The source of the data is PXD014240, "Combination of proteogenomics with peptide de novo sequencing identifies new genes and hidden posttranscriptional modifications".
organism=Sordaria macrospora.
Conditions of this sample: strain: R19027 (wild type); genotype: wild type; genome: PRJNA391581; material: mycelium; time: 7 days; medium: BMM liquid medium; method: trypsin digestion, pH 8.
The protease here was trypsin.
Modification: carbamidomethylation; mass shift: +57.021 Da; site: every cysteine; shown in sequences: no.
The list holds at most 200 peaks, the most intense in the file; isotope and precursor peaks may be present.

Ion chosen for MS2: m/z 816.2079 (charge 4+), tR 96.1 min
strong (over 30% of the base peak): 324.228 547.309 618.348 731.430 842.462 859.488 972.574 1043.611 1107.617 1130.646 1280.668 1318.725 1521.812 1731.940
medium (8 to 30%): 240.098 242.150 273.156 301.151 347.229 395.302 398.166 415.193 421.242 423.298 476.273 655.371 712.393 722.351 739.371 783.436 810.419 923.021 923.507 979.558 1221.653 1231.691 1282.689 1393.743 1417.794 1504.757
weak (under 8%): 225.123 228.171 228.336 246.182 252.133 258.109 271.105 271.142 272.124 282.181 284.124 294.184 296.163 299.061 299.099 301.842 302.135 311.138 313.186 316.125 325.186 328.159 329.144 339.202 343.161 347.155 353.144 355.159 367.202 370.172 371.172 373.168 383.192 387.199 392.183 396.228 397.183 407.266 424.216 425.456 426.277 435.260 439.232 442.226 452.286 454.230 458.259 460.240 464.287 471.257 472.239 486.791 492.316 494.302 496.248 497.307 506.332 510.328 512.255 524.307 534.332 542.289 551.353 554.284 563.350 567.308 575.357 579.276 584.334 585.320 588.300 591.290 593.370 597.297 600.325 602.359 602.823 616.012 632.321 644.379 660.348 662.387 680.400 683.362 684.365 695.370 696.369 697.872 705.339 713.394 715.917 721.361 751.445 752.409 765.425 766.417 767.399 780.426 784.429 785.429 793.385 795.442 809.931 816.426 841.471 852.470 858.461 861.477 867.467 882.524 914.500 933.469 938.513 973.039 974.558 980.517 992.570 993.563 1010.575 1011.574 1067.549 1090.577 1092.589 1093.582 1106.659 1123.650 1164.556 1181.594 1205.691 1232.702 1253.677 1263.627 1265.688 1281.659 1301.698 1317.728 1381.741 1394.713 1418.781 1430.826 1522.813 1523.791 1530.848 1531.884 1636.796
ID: SGGVNPNIAKENVLQPLLVSTSAIQLAAETVK [firm, 99%]
Mods: none; Formula: C143H245N39O47; Backbone bonds with an ion: 25 of 31; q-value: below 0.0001; Measured neutral mass: 3260.802 Da; Order not shown by the fragments: S1-V4, P6-I8, V31-K32
Interpreted peaks:
  228.171 y2-H2O
  242.150 internal LQ
  246.182 y2
  271.142 internal GVN
  272.124 internal AAE
  273.156 a4
  284.124 internal AET-H2O
  301.151 b4
  302.135 internal AET
  313.186 internal AIQ
  324.228 internal PLL
  325.186 internal PNI
  328.159 internal GGVN
  339.202 internal LQP
  343.161 internal ENV
  347.155 internal STSA
  347.229 y3
  387.199 a5
  397.183 b5-H2O
  398.166 b5-NH3
  415.193 b5
  421.242 y8-H2O++
  423.298 internal PLLV
  439.232 internal NPNI
  452.286 internal LQPL
  458.259 y4-H2O
  471.257 internal KENV
  476.273 y4
  486.791 y9++
  510.328 internal PLLVS
  547.309 y5
  618.348 y6
  632.321 b13-NH3++
  721.361 b8-H2O
  722.351 b8-NH3
  731.430 y7
  739.371 b8
  752.409 b15-H2O++
  793.385 b9-NH3
  809.931 b16++
  810.419 b9
  841.471 y8-H2O
  842.462 y8-NH3
  859.488 y8
  914.500 b18-NH3++
  923.021 b18++
  938.513 b10
  972.574 y9
  1043.611 y10
  1067.549 b11
  1130.646 y11
  1164.556 b12-NH3
  1181.594 b12
  1231.691 y12
  1232.702 y12 M+1
  1263.627 b13-NH3
  1280.668 b13
  1301.698 y13-NH3
  1318.725 y13
  1393.743 b14
  1417.794 y14
  1521.812 b15
  1522.813 b15 M+1
  1731.940 b17